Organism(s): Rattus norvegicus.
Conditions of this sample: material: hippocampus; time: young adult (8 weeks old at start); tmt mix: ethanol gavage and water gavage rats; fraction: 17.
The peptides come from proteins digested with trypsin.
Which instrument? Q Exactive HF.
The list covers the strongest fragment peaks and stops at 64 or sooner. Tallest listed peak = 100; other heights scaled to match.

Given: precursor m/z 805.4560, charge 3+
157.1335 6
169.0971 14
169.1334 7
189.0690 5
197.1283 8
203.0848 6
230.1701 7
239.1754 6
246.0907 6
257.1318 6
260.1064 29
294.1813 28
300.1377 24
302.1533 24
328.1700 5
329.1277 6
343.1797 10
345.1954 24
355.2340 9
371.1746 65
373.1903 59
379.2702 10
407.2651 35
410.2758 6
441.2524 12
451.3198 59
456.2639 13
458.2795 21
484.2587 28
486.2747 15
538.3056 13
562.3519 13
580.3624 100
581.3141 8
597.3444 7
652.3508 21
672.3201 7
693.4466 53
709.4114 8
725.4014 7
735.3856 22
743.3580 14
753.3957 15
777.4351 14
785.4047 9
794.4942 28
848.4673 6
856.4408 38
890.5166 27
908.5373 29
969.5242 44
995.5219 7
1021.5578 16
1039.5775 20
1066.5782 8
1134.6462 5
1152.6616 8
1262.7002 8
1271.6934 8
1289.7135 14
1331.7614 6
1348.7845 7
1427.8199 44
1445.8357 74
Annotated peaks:
580.3624: y2
1445.8357: y10
371.1746: internal PAMA
451.3198: y1
373.1903: b4
693.4466: y3
1427.8199: y10-H2O
969.5242: b10
856.4408: b9
407.2651: internal IPPV
260.1064: internal GMA
908.5373: y5
294.1813: internal PPV
794.4942: y4
484.2587: internal PAMAI
300.1377: internal PAM
302.1533: b3
345.1954: a4
458.2795: a5
652.3508: internal PPVIMN
1039.5775: y6
1021.5578: y6-H2O
486.2747: b5
169.0971: internal PA
538.3056: internal PPVIM
562.3519: y2-H2O
441.2524: internal PVIM
785.4047: b8
197.1283: internal PV
1152.6616: y7
1262.7002: b13
581.3141: internal PAMAIP
1066.5782: b11
1348.7845: y9
169.1334: internal PV-CO
1331.7614: y9-NH3
203.0848: internal MA
246.0907: internal MN
1134.6462: y7-H2O
189.0690: internal GM
Candidate: IGMAIPAMAIPPVIMNTLEK(tmtpro)
Assignment confidence: 0.99
Formula: C103[13C]7H189N23[15N]2O28S3
Share of listed intensity explained: 81%
Cleavages seen: 14 of 19
Observed mass: 2413.346 Da